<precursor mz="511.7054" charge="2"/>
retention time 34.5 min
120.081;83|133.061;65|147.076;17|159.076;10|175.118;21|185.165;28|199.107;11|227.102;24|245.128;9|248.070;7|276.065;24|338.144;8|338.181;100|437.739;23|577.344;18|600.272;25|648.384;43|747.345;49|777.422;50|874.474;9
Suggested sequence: DC[Carbamidomethyl]FFDYR, probability 0.99
Mods: carbamidomethylation on C2 | Bond coverage: 4 of 6 | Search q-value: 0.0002 | Protein match: Myosin F (BN1205_029490, B9QML2) | Position in protein: 766-772 | Protein's organism: Toxoplasma gondii | Neutral mass: 1021.396 Da | Stretches of unproven order: D1-C2, F4-D5
Marked peaks:
120.081;83 (immonium F)|133.061;65 (?)|147.076;17 (?)|159.076;10 (?)|175.118;21 (y1)|185.165;28 (?)|199.107;11 (?)|227.102;24 (?)|245.128;9 (?)|248.070;7 (a2)|276.065;24 (b2)|338.144;8 (?)|338.181;100 (y2)|437.739;23 (?)|577.344;18 (?)|600.272;25 (y4)|648.384;43 (?)|747.345;49 (y5)|777.422;50 (?)|874.474;9 (?)

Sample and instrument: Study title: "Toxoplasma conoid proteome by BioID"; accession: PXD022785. The sample was prepared from Toxoplasma gondii RH. The study sought to identify conoid-associated proteins in Toxoplasma gondii tachyzoites by proximity biotinylation (BioID). Three apical bait proteins (SAS6L, RNG2, MORN3) were fused to the biotin ligase BirA*, and streptavidin-enriched proteins were compared with those from the untagged parental line by label-free spectral counting. Sample details: strain: RH Δku80 TATi; material: tachyzoites; treatment: biotin; dose: 150 µM; time: 24 h; medium: ED1 medium in human foreskin fibroblasts; extract: streptavidin pulldown. The digesting enzyme was trypsin. The measurements were made on Q Exactive.